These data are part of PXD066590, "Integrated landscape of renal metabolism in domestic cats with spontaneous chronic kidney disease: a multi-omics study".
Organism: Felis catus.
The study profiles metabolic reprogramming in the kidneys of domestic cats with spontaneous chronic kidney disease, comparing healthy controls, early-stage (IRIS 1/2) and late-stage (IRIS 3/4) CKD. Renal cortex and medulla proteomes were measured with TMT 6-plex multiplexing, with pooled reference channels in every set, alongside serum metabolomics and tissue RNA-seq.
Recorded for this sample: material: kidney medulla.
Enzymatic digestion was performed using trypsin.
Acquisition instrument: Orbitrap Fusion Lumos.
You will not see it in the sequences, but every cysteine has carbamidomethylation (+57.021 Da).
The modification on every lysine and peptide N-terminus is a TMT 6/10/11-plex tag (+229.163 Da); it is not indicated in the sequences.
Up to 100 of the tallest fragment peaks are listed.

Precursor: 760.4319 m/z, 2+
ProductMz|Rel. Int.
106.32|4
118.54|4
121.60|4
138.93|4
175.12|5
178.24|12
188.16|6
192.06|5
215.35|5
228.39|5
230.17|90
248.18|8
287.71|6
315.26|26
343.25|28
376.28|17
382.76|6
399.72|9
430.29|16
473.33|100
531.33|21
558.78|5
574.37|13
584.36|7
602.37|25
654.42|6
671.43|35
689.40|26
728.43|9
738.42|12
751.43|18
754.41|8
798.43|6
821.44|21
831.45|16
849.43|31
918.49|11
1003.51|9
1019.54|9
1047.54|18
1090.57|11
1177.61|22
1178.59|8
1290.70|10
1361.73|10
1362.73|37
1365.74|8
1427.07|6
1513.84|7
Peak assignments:
m/z 473.33: y2
m/z 230.17: intact tag
m/z 671.43: y4
m/z 849.43: b6
m/z 343.25: b1
m/z 689.40: b5
m/z 315.26: a1
m/z 602.37: b4
m/z 1177.61: y9
m/z 821.44: a6
m/z 531.33: b3
m/z 751.43: parent-H2O++
m/z 1047.54: b8
m/z 376.28: y1
m/z 831.45: y5
m/z 430.29: b2
m/z 574.37: y3
m/z 1090.57: y8
m/z 918.49: y6
m/z 1019.54: a8
m/z 584.36: b4-H2O
Top hit: LSTASCPTPK (99%)
Modifications: only the fixed ones
Elemental formula: C60[13C]8H116N14[15N]2O20S
Theoretical neutral mass: 1518.8482 Da
Explained intensity: 72%
Backbone bonds with an ion: 9 of 9
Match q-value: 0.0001
From protein: MoaB/Mog domain-containing protein (GPHN, A0ABI8A6I7)
Protein positions: 328-337
Order taken from the database: none